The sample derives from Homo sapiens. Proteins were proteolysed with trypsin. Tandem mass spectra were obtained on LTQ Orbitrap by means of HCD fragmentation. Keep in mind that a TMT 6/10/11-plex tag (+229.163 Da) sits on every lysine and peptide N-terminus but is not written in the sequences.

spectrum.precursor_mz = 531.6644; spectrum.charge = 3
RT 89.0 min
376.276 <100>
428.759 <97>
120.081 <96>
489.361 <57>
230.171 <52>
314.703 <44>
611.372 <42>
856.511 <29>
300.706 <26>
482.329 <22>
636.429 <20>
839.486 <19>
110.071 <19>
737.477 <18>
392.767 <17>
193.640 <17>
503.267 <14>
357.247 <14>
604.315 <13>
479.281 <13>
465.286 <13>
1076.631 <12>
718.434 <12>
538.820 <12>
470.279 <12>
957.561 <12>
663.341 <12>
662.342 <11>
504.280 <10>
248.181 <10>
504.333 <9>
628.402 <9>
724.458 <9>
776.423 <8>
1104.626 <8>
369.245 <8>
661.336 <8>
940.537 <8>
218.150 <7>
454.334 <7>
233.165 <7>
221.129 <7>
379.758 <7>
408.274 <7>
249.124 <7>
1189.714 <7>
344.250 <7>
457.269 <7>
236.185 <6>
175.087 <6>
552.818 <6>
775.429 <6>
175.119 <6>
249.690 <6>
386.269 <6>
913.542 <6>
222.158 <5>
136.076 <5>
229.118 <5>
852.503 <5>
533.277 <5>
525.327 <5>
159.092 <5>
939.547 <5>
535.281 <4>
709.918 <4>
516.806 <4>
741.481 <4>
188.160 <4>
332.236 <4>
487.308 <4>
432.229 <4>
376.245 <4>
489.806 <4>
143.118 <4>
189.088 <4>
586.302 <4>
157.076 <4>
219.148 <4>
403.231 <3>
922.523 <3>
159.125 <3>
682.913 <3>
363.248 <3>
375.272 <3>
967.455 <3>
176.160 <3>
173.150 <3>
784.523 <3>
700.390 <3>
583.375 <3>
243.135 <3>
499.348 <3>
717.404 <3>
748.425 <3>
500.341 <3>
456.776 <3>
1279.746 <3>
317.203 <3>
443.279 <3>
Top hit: RIEIDTFIK (near certain)
Precursor mass error: +0.7 ppm
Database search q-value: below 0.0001
From protein: Ubiquitin carboxyl-terminal hydrolase 20 (USP20, Q9Y2K6)
Protein's organism: Homo sapiens
Neutral mass: 1591.971 Da
Ions assigned: 376.276 y1; 428.759 b5^2; 120.081 imm F; 489.361 y2; 230.171 cleaved tag; 314.703 b3^2; 611.372 b3-17; 856.511 b5; 482.329 b2-17; 636.429 y3; 839.486 b5-17; 737.477 y4; 193.640 b1^2; 479.281 b6^2; 1076.631 a7; 470.279 b6-18^2; 957.561 b6; 628.402 b3; 724.458 b4-17; 1104.626 b7; 369.245 y4^2; 940.537 b6-17; 221.129 int TF-28; 249.124 int TF; 1189.714 y8-18; 552.818 b7^2; 386.269 b1; 229.118 int ID; 852.503 y5; 939.547 b6-18; 741.481 b4; 243.135 int IE